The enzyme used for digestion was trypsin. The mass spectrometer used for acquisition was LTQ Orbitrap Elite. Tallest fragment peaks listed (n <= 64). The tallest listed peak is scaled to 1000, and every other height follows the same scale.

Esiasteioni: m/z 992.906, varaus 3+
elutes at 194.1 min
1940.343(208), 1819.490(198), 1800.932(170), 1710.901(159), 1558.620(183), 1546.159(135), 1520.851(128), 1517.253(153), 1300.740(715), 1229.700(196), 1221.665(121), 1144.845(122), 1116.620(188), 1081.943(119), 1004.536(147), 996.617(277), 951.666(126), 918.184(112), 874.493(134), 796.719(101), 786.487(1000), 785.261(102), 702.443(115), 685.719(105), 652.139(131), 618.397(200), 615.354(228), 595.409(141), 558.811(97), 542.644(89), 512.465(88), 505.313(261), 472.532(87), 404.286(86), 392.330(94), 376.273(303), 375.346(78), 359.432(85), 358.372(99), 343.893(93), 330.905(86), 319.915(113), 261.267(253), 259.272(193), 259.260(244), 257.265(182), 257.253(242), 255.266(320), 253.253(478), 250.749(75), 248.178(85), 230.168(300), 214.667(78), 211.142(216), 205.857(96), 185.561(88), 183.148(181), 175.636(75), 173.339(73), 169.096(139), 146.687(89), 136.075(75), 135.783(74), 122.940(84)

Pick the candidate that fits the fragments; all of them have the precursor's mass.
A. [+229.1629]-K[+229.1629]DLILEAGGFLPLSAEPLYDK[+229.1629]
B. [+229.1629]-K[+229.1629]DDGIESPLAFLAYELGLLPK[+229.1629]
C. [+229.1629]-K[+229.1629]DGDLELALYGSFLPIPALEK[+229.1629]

Select C ([+229.1629]-K[+229.1629]DGDLELALYGSFLPIPALEK[+229.1629]).

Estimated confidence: 99%
Fragment annotation:
* 786.487 = y5
* 1300.740 = b8
* 376.273 = y1
* 230.168 = intact tag
* 996.617 = y7
* 505.313 = y2
* 615.354 = b7 2+
* 618.397 = y3
* 1229.700 = b7
* 1116.620 = b6
* 874.493 = b4
* 702.443 = b2
* 558.811 = b6 2+
* 136.075 = immonium Y